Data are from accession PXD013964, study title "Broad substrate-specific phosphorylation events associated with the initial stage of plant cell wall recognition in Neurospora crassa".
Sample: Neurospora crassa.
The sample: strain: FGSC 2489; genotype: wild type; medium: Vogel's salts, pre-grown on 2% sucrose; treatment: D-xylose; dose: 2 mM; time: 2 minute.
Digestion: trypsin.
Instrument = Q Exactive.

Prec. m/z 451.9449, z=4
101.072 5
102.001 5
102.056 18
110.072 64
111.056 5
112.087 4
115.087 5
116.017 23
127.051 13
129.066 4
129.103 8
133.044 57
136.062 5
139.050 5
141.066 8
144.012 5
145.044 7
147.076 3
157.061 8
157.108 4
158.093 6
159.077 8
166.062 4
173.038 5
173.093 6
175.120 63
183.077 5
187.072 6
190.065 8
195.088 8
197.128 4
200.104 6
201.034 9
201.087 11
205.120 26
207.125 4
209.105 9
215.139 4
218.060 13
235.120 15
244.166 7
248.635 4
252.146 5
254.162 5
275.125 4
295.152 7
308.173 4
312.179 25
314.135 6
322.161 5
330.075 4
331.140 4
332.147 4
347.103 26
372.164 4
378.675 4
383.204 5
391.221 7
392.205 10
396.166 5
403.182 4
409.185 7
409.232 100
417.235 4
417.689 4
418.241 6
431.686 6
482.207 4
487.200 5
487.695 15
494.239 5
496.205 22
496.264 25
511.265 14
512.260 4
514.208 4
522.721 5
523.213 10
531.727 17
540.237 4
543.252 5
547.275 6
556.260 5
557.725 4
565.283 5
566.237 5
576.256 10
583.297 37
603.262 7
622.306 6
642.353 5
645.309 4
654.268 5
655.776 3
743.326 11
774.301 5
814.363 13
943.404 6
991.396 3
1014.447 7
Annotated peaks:
y3: 409.232
imm. H: 110.072
y1: 175.120
a1: 133.044
y5: 583.297
b3: 347.103
y3²⁺: 205.120
y2: 312.179
y4: 496.264
b9²⁺: 496.205
imm. E: 102.056
b10²⁺: 531.727
PH internal: 235.120
y7: 814.363
b2: 218.060
AE internal: 201.087
y6: 743.326
y10²⁺: 576.256
y3-NH3: 392.205
HA internal: 209.105
GH internal: 195.088
GE-CO internal: 159.077
a2: 190.065
y3-H2O: 391.221
y9: 1014.447
HAEA internal: 409.185
y2-NH3: 295.152
GE internal: 187.072
b8²⁺: 431.686
y8: 943.404
AE-CO internal: 173.093
y1-NH3: 158.093
b10-H2O²⁺: 522.721
b7²⁺: 396.166
b6: 654.268
AE-H2O internal: 183.077
b9-H2O²⁺: 487.200
y5-H2O: 565.283
y1-H2O: 157.108
GHH internal: 332.147
HH internal: 275.125
GHHA internal: 403.182
y4²⁺: 248.635
b9³⁺: 331.140
imm. R-NH3: 112.087
y6²⁺: 372.164
PH-CO internal: 207.125
LGH internal: 308.173
b9: 991.396
ID: C(cam)GELGHHAEAC(cam)SSPHR
Estimated probability: 99%
Formula: C71H109N27O25S2; Explained intensity: 70%; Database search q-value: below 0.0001; Protein match: Zinc knuckle domain-containing protein (NCU05800, V5ILT0); Organism: Neurospora crassa; Residues whose order the peaks leave open: C1-G2, L4-H6